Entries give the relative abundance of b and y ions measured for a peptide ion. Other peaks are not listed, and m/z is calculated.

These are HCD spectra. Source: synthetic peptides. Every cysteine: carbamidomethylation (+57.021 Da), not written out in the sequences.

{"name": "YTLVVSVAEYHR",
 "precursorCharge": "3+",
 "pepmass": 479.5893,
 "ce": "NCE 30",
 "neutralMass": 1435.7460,
 "peak_list": [[675.321, 100, "y5"], [861.421, 100, "y7"], [960.490, 67, "y8"], [480.749, 43, "y8 2+"], [604.284, 42, "y4"], [774.389, 34, "y6"], [475.241, 32, "y3"], [265.118, 26, "b2"], [431.214, 26, "y7 2+"], [175.119, 19, "y1"], [530.283, 16, "y9 2+"], [586.825, 15, "y10 2+"], [338.164, 12, "y5 2+"], [1059.558, 12, "y9"], [312.178, 10, "y2"], [238.124, 9, "y3 2+"], [387.698, 9, "y6 2+"], [477.271, 6, "b4"], [637.349, 5, "y11 2+"], [378.202, 5, "b3"], [663.371, 2, "b6"]]}

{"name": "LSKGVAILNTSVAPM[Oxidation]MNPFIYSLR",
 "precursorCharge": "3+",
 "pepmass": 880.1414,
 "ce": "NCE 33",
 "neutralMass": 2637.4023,
 "peak_list": [[895.504, 100, "y7"], [692.841, 68, "y11 2+"], [1384.675, 59, "y11"], [1009.547, 35, "y8"], [538.298, 26, "y4"], [669.429, 24, "b7"], [175.119, 22, "y1"], [651.382, 21, "y5"], [728.360, 20, "y12 2+"], [1140.587, 18, "y9"], [1254.742, 17, "b13"], [556.345, 16, "b6"], [1455.712, 12, "y12"], [1287.622, 11, "y10"], [375.235, 11, "y3"], [798.451, 11, "y6"], [782.513, 9, "b8"], [201.123, 8, "b2"], [815.439, 7, "b16 2+"]]}

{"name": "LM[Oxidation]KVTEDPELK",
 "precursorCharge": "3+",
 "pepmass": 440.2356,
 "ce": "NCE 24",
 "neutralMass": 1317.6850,
 "peak_list": [[601.319, 100, "y5"], [260.197, 93, "y2"], [486.292, 48, "y4"], [301.163, 43, "y5 2+"], [603.308, 41, "y10 2+"], [147.113, 38, "y1"], [417.207, 23, "b7 2+"], [529.790, 20, "y9 2+"], [243.650, 13, "y4 2+"], [730.362, 9, "y6"], [831.409, 9, "y7"], [416.208, 6, "y7 2+"], [930.460, 6, "b8"], [261.127, 5, "b2"]]}

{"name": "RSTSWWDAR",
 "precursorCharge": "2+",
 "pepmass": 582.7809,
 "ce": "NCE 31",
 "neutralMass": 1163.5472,
 "peak_list": [[246.156, 100, "y2"], [919.406, 68, "b7"], [175.119, 10, "y1"], [1008.453, 6, "y8"], [618.299, 4, "b5"], [804.379, 4, "b6"], [990.443, 3, "b8"], [921.421, 3, "y7"], [432.220, 1, "b4"], [820.374, 1, "y6"], [361.183, 1, "y3"], [547.262, 1, "y4"], [733.342, 1, "y5"], [244.140, 1, "b2"], [402.693, 1, "b6 2+"], [460.206, 1, "b7 2+"], [345.188, 1, "b3"], [309.653, 1, "b5 2+"]]}

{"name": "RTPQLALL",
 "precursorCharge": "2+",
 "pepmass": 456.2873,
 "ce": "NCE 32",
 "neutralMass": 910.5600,
 "peak_list": [[667.389, 100, "b6"], [596.352, 51, "b5"], [483.267, 48, "b4"], [780.473, 24, "b7"], [245.186, 19, "y2"], [132.102, 17, "y1"], [298.679, 15, "b5 2+"], [242.137, 15, "b4 2+"], [334.198, 4, "b6 2+"], [258.156, 2, "b2"], [316.223, 1, "y3"]]}